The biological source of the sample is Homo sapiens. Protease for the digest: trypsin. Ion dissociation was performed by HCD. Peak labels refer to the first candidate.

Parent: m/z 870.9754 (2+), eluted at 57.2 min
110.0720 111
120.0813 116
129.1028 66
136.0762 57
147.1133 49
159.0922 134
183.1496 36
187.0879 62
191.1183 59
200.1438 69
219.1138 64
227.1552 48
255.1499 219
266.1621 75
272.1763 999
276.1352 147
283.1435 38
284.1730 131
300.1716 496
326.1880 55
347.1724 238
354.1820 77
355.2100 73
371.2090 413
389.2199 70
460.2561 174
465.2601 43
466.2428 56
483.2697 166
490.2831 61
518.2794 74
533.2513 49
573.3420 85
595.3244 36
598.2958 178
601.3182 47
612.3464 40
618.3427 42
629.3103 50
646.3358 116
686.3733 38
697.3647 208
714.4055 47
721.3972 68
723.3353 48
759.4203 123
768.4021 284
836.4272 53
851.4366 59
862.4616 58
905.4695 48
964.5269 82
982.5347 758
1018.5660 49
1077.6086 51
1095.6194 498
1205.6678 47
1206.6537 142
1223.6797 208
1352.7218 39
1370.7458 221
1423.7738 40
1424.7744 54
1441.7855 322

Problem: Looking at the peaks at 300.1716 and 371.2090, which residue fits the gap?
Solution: Taking the difference yields 71.0374, in agreement with alanine (A), residue mass 71.0371.

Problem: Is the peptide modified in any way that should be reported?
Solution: No modification to report.

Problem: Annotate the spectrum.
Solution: {"immonium H": 110.0720, "immonium F": 120.0813, "y1-18": 129.1028, "y1": 147.1133, "immonium W": 159.0922, "internal AF-28": 191.1183, "internal AF": 219.1138, "y2-18": 266.1621, "a2": 272.1763, "internal FQ": 276.1352, "y2": 284.1730, "b2": 300.1716, "internal AFQ": 347.1724, "y3": 355.2100, "b3": 371.2090, "internal FQI": 389.2199, "internal IAFQ": 460.2561, "y4-18": 465.2601, "y4-17": 466.2428, "y4": 483.2697, "a4": 490.2831, "b4": 518.2794, "y5": 598.2958, "y11^2": 612.3464, "a5": 618.3427, "b5-17": 629.3103, "b5": 646.3358, "y6": 697.3647, "y13^2": 721.3972, "b6": 759.4203, "y7": 768.4021, "y8-18": 851.4366, "p-17^2": 862.4616, "y9-18": 964.5269, "y9": 982.5347, "y10-18": 1077.6086, "y10": 1095.6194, "y11-18": 1205.6678, "y11-17": 1206.6537, "y11": 1223.6797, "y12": 1370.7458, "y13-18": 1423.7738, "y13-18 M+1": 1424.7744, "y13": 1441.7855}

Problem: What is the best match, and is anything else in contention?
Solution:
#1 WIAFQILTAVDQAHK: 99%